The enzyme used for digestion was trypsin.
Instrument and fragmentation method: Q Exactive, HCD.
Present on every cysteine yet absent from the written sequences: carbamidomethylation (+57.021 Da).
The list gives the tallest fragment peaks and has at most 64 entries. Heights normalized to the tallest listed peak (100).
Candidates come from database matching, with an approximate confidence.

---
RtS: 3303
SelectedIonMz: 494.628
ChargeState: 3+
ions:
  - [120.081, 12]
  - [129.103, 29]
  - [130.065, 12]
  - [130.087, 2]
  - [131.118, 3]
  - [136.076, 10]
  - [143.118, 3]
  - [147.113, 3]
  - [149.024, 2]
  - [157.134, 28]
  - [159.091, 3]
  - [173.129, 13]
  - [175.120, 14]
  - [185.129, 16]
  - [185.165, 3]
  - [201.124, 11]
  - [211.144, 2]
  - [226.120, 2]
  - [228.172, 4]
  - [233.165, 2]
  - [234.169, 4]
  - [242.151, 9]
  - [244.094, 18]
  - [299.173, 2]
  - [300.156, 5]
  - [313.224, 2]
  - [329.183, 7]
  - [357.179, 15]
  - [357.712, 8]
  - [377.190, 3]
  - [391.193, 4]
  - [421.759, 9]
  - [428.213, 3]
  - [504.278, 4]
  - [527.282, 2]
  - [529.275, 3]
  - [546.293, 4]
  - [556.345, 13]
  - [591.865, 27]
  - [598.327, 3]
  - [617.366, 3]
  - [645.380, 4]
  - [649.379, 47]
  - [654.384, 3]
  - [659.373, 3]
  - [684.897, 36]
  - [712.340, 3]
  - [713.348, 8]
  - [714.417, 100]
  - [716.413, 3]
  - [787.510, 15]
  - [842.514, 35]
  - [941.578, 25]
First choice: LADAGLVKPLISER (confident, 99%)
Theoretical neutral mass: 1480.8613 Da; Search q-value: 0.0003
Peak identities: {"y6": 714.417, "y12^2": 649.379, "y13^2": 684.897, "y7": 842.514, "a2": 157.134, "y11^2": 591.865, "y8": 941.578, "internal DAG": 244.094, "b2": 185.129, "internal DAGL": 357.179, "y1": 175.120, "y10^2": 556.345, "internal IS-CO": 173.129, "internal IS": 201.124, "y7^2": 421.759, "internal AGL": 242.151, "y6^2": 357.712, "b3": 300.156, "y4": 504.278, "internal VK": 228.172, "y3": 391.193, "b13-H2O^2": 645.380, "b5": 428.213, "b13^2": 654.384, "y5": 617.366, "internal PL": 211.144}